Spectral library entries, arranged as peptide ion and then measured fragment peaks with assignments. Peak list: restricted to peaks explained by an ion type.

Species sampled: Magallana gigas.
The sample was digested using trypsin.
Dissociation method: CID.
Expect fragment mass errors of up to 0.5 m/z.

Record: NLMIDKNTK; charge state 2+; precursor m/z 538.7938
200.1 : 29 "a2"
211.1 : 3 "b2-NH3"
228.1 : 23 "b2"
341.3 : 6 "b3-H2O"
359.2 : 43 "b3"
360.2 : 9 "b3 M+1"
362.3 : 10 "y3"
425.5 : 55 "y7^2"
482.1 : 26 "y8^2"
490.4 : 43 "y4"
491.4 : 8 "y4 M+1"
605.4 : 38 "y5"
606.4 : 8 "y5 M+1"
700.4 : 8 "y6-H2O"
718.4 : 75 "y6"
719.5 : 21 "y6 M+1"
831.5 : 7 "y7-H2O"
849.5 : 100 "y7"
850.5 : 28 "y7 M+1"
930.5 : 6 "b8"
Probability: 0.99

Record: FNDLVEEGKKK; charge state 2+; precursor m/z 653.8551
245.1 : 2 "b2-NH3"
257.3 : 2 "y2-H2O"
262.3 : 5 "b2"
275.3 : 2 "y2"
377.2 : 15 "b3"
378.3 : 2 "b3 M+1"
460.4 : 7 "y4"
462.3 : 4 "a4"
466.0 : 5 "y8^2"
473.2 : 2 "b4-NH3"
490.2 : 5 "b4"
523.5 : 10 "y9^2"
561.4 : 2 "a5"
572.3 : 11 "b5-NH3 or y5-NH3"
580.6 : 8 "y10^2"
589.6 : 40 "y5"
590.5 : 9 "y5 M+1"
644.9 : 100 "prec-H2O^2"
700.5 : 11 "b6-H2O or y6-H2O"
718.4 : 25 "y6 or b6"
799.5 : 4 "y7-H2O"
817.6 : 18 "y7"
818.5 : 5 "y7 M+1"
847.4 : 5 "b7"
930.6 : 13 "y8"
931.7 : 3 "y8 M+1"
1032.5 : 7 "b9"
1033.5 : 2 "b9 M+1"
1045.6 : 8 "y9"
1046.6 : 4 "y9 M+1"
1143.6 : 3 "b10-NH3"
1160.5 : 19 "b10"
1161.6 : 9 "b10 M+1"
Probability: 0.99

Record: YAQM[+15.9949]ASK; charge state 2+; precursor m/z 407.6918
129.2 : 3 "y1-H2O"
147.1 : 4 "y1"
207.1 : 40 "a2"
235.1 : 27 "b2"
290.7 : 6 "y5^2"
305.3 : 4 "y3"
363.1 : 4 "b3"
364.1 : 1 "b3 M+1"
399.1 : 57 "prec-H2O^2"
452.3 : 15 "y4"
510.2 : 3 "b4"
562.3 : 9 "y5-H2O"
563.3 : 13 "b5-H2O or y5-NH3"
580.3 : 100 "y5"
581.3 : 11 "b5"
650.2 : 4 "b6-H2O"
651.3 : 24 "y6"
652.4 : 2 "y6 M+1"
668.3 : 4 "b6"
Probability: 0.99

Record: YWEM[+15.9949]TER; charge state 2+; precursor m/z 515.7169
304.3 : 2 "y2"
322.2 : 17 "a2"
350.2 : 28 "b2"
351.3 : 3 "b2 M+1"
405.3 : 6 "y3"
434.3 : 9 "y6^2"
479.2 : 4 "b3"
507.0 : 20 "prec-H2O^2"
552.3 : 13 "y4"
553.5 : 1 "y4 M+1"
663.4 : 4 "y5-H2O"
681.4 : 100 "y5"
682.4 : 13 "y5 M+1"
867.4 : 7 "y6"
868.5 : 1 "y6 M+1"
Probability: 0.99